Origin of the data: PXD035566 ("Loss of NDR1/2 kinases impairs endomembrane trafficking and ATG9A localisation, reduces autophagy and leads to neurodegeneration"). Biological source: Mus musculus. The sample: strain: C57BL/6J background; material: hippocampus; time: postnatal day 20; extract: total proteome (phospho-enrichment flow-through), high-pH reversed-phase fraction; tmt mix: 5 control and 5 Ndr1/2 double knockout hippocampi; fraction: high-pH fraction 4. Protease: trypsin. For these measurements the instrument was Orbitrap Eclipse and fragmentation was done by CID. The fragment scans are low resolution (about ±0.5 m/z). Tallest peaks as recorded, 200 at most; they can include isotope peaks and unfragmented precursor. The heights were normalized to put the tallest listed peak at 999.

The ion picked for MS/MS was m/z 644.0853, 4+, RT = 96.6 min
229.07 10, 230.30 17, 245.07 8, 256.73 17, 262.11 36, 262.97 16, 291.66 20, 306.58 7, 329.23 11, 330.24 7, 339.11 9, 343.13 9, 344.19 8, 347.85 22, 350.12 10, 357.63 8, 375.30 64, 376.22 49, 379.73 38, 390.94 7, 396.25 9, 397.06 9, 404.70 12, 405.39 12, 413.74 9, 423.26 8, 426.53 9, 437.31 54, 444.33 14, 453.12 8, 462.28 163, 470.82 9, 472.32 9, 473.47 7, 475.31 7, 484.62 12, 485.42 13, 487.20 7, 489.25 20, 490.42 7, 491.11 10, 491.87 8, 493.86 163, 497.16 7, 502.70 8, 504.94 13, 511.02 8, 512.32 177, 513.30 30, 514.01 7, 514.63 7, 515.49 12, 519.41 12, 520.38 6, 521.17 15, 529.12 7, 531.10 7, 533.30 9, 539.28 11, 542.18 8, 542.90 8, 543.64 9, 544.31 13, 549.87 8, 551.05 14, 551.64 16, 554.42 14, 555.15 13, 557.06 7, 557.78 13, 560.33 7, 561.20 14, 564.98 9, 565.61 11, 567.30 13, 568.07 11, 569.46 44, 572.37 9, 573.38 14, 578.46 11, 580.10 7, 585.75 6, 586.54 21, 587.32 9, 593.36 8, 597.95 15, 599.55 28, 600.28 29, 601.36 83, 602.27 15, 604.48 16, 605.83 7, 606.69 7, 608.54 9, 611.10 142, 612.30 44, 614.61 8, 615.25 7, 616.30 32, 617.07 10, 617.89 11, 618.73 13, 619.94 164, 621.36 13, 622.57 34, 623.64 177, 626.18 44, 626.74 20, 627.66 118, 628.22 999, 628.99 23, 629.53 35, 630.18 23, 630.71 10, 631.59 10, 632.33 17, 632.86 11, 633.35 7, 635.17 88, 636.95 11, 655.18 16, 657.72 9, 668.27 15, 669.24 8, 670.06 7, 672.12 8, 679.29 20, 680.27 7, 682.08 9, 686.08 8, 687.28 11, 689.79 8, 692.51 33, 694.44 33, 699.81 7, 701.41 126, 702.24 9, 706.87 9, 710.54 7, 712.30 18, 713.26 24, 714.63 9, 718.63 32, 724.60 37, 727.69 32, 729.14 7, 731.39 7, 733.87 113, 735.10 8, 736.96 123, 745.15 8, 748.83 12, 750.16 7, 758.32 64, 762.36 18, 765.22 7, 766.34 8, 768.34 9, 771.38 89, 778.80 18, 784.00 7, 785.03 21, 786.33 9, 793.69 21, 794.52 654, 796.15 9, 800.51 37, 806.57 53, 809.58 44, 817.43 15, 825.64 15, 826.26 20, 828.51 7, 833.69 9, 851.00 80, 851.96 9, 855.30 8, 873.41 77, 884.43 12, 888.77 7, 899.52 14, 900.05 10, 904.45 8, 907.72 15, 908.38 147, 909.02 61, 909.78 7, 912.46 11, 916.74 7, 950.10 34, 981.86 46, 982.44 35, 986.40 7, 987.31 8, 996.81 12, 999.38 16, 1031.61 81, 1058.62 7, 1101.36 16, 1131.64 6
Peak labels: y2 +SR = 262.11, y3 +L = 375.30, y4 +H = 512.32, y6 +M[+15.9949]V = 758.32, y6++ = 379.73, y7 +D = 873.41, y8++ +L = 493.86, b4 = 679.29, b6++ +ED = 462.28, b8++ +TL = 569.46, b9++ +T = 619.94, b10++ +Y = 701.41, b11++ +A = 736.96, b12++ +D = 794.52, b13++ +L = 851.00, b14++ +D = 908.38, b16++ +M[+15.9949]V = 1031.61, b17+++ +H = 733.87, b18+++ +L = 771.38, y5 or b9-H2O++ = 611.10, y4 isotope = 513.30, b4 isotope = 680.27
Top hit: [+229.1629]-VPRPEDTLTYADLDM[+15.9949]VHLSR [firm, 99%]
PTMs: a TMT 6/10/11-plex tag on the N-terminus and oxidation on M15
Chemical formula: C109[13C]4H182N29[15N]O36S
Calculated monoisotopic mass: 2572.3158 Da
Explained intensity: 40%
Cleavages seen: 12 of 19
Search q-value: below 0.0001
Observed mass: 2572.312 Da
Order not fixed by the main ion series: V1-P4, E5-D6, T7-L8, M15-V16, S19-R20